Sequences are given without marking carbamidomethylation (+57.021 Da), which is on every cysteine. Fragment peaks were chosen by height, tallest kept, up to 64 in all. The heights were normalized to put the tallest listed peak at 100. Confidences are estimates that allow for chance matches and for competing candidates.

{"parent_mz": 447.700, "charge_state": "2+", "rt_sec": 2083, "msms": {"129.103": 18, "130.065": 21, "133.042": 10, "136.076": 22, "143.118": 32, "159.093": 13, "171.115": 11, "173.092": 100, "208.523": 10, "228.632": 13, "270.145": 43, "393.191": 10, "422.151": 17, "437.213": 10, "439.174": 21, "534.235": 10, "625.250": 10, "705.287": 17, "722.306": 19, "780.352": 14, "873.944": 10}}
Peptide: [+26.0157]-QM[+15.9949]HWPPG [85%]; none of these [15%]
Mods: an acetaldehyde adduct on the N-terminus and oxidation on M2
Calculated mass: 893.3854 Da
Explained intensity: 56%
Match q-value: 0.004
Protein: Adenosine 5'-monophosphoramidase HINT1 (HINT1, P49773)
Location: 120-126
Species: Homo sapiens
Measured neutral mass: 893.385 Da
What each peak is:
159.093 → W immonium
173.092 → y2
270.145 → y3
422.151 → b3-NH3
439.174 → b3
625.250 → b4
705.287 → b5-NH3
722.306 → b5

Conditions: The sample originates from Homo sapiens. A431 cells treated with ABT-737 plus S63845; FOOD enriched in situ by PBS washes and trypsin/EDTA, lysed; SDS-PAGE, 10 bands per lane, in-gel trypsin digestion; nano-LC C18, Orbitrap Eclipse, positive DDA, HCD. Recorded for this sample: strain: A431; treatment: BH3-mimetic cocktail (ABT-737 plus S63845); dose: 2.5 µM ABT-737, 0.5 µM S63845. For digestion, trypsin was used. MS/MS on Orbitrap Eclipse, fragmentation by HCD.